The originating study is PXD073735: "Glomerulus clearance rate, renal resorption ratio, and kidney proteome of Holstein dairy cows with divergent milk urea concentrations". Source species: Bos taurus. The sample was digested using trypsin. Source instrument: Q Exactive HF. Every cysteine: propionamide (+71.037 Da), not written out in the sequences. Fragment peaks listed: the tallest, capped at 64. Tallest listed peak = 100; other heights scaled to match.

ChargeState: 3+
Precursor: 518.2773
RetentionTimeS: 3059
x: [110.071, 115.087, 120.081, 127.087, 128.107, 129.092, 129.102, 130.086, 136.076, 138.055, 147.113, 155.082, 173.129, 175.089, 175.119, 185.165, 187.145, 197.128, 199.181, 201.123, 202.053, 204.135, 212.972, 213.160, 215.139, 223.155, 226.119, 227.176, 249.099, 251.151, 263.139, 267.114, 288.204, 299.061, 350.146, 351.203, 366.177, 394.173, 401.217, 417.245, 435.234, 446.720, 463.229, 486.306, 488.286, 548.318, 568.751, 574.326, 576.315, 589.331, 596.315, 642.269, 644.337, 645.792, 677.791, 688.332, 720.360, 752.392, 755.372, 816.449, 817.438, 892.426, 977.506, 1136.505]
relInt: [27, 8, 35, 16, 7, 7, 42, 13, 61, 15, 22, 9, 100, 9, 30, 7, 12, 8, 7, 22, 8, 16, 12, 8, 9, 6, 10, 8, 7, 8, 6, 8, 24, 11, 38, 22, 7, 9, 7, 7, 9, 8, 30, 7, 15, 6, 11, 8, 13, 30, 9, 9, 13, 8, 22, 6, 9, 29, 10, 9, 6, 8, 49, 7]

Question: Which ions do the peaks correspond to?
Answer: 175.12 is y1+ +R | 288.20 is y2+ +L | 417.25 is y3+ +E | 488.29 is y4+ +A | 589.33 is y5+ +T | 752.39 is y6+ +Y | 977.51 is y8+ +PQ | 720.36 is y12++ | 463.23 is b4+ | 576.32 is b5+ +I | 401.22 is b7++ +PQ | 435.23 is a4+ | 548.32 is a5+ | 350.15 is internal PDH | 366.18 is internal DHI | 110.07 is imm H | 136.08 is imm Y

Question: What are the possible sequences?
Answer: IPDHIPQYTAELR
Conf.: 99%

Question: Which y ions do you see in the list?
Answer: y1, y2, y3, y4, y5, y6, y8 and y12.

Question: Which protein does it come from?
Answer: Slit homolog 2 protein (SLIT2, A0AAA9TWU5), residues 531 to 543.

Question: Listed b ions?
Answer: b4, b5 and b7.

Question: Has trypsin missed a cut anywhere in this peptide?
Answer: None.